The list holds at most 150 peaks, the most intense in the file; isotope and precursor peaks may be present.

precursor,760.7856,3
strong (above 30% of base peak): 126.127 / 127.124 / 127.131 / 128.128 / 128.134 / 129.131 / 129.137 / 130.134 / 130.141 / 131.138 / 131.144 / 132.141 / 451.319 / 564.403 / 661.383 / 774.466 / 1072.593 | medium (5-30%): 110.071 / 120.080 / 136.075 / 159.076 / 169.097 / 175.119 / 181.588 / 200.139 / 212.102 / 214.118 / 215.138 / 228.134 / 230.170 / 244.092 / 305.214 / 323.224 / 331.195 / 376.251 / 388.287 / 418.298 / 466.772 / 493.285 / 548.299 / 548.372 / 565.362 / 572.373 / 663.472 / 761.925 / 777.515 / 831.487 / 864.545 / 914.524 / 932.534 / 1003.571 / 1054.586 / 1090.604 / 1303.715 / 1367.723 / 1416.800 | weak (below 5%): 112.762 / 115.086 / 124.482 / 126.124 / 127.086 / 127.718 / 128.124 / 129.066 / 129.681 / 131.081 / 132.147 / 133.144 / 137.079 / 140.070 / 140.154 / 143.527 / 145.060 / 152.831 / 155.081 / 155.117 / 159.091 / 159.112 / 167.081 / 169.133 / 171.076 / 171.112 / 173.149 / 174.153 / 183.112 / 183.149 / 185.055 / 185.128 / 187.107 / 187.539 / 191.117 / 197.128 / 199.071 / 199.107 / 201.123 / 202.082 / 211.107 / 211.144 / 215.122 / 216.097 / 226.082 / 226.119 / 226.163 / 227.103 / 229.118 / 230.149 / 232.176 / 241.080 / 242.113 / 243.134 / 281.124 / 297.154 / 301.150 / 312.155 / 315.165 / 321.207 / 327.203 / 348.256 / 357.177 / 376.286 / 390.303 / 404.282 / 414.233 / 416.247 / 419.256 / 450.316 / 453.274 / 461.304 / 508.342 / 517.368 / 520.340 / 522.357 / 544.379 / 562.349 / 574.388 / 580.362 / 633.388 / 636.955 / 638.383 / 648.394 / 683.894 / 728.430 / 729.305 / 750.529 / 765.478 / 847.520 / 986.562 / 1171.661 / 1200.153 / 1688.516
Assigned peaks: 451.319 is y1, 226.163 is y1++, 564.403 is y2, 663.472 is y3, 777.515 is y4, 864.545 is y5, 419.256 is b1, 548.299 is b2, 661.383 is b3, 774.466 is b4, 831.487 is b5, 932.534 is b6, 1003.571 is b7, 1090.604 is b8, 1303.715 is b10, 1416.800 is b11, 847.520 is y5-NH3, 914.524 is b6-H2O, 1072.593 is b8-H2O, 1171.661 is b9-H2O, 633.388 is a3, 131.081 is internal GT-CO, 159.076 is internal GT, 159.112 is internal SV-CO, 169.097 is internal SV-H2O, 171.112 is internal LG, 183.112 is internal LS-H2O, 187.107 is internal SV, 200.139 is internal NL-CO, 201.123 is internal LS, 202.082 is internal SN, 214.118 is internal VN, 215.138 is internal EL-CO, 228.134 is internal NL, 243.134 is internal EL, 297.154 is internal NLS-H2O, 301.150 is internal SVN, 315.165 is internal NLS, 327.203 is internal VNL, 414.233 is internal SVNL, 305.214 is tag ion, 126.124 is reporter ion, 126.127 is reporter ion, 127.124 is reporter ion, 127.131 is reporter ion, 128.124 is reporter ion, 128.128 is reporter ion, 128.134 is reporter ion, 129.131 is reporter ion, 129.137 is reporter ion, 130.134 is reporter ion, 130.141 is reporter ion, 131.138 is reporter ion, 131.144 is reporter ion, 132.141 is reporter ion, 132.147 is reporter ion, 133.144 is reporter ion, 215.122 is internal VN isotope
Best match: [TMTpro]-NELLGTASVNLSNVLK[TMTpro]
ID confidence: secure
Chemical formula: C88[13C]14H176N22[15N]4O31
Mass error: +0.2 ppm
Bond coverage: 14 of 15
Precursor neutral mass: 2279.335 Da
Residues whose order the peaks leave open: V9-N10

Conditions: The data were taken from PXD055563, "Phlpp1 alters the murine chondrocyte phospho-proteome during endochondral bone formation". Species of origin: Mus musculus. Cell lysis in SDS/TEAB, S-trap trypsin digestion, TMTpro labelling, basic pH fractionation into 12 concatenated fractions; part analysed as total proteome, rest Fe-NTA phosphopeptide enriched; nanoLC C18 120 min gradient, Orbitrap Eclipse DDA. Recorded for this sample: material: chondrocytes; extract: total protein (unenriched); fraction: 03. The digesting enzyme was trypsin.